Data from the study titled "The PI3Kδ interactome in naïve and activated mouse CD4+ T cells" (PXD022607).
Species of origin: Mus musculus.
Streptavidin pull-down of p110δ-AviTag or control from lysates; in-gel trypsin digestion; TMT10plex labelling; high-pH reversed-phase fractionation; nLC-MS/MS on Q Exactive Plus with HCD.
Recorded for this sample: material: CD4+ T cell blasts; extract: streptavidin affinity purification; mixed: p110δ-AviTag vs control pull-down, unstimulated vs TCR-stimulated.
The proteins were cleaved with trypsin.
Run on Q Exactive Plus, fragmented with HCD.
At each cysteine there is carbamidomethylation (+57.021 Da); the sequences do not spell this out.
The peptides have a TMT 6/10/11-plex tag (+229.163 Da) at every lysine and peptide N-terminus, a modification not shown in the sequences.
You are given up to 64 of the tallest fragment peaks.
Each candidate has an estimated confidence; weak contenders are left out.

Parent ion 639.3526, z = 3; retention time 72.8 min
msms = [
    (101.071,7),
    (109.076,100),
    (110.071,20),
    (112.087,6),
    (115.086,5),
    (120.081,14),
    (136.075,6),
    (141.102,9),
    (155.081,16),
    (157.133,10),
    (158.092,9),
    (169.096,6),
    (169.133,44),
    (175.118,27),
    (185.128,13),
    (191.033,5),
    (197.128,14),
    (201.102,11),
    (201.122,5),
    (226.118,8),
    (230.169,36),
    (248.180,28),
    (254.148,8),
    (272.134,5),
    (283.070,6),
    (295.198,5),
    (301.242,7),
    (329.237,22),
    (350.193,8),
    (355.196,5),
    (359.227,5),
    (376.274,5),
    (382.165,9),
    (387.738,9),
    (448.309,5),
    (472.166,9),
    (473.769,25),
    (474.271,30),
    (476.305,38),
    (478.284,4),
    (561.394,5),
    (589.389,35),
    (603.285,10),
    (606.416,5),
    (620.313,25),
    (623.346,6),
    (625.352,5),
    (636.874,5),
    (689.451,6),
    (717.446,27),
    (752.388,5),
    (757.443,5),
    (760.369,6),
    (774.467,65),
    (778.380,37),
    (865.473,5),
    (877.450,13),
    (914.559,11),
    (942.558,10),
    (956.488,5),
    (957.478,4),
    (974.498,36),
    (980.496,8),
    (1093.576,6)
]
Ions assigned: 101.071: imm. Q, 112.087: imm. R-NH3, 120.081: imm. F, 141.102: internal-PA-CO, 155.081: internal-GP, 158.092: y1-NH3+, 169.096: internal-PA, 169.133: internal-PV-CO, 175.118: y1+, 197.128: internal-PV, 226.118: internal-GPA, 230.169: whole tag, 254.148: internal-PVG, 272.134: y2-NH3+, 301.242: a1+, 329.237: b1+, 355.196: internal-PVGT, 448.309: a2+, 476.305: b2+, 561.394: a3+, 589.389: b3+, 603.285: y5-NH3+, 620.313: y5+, 689.451: a4+, 717.446: b4+, 757.443: b5-NH3+, 760.369: y7-H2O+, 774.467: b5+, 778.380: y7+, 877.450: y8+, 914.559: a7+, 942.558: b7+, 956.488: y9-H2O+, 957.478: y9-NH3+, 974.498: y9+
Suggested sequence: VFLQGPAPVGTPSFNR (very high)
Calculated mass: 1915.0519 Da; Precursor mass error: -8.3 ppm; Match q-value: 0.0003